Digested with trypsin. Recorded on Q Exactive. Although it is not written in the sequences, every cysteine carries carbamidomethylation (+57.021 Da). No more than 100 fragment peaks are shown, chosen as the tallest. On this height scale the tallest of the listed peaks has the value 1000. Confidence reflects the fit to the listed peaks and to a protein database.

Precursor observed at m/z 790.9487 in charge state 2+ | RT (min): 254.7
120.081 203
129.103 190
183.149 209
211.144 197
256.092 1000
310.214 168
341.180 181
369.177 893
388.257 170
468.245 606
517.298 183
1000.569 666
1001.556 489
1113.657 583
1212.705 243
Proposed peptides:
1) (+43.01)-DPIVLGVDVLEGIAK	very low, 35%
Observed mass: 1579.883 Da
Peak identities:
* 388.257 = y4
* 517.298 = y5
* 1000.569 = y10
* 1113.657 = y11
* 1212.705 = y12
* 256.092 = b2
* 369.177 = b3
* 468.245 = b4
* 129.103 = y1-H2O
* 341.180 = a3
* 183.149 = PI-CO internal
* 211.144 = PI internal
* 310.214 = PIV internal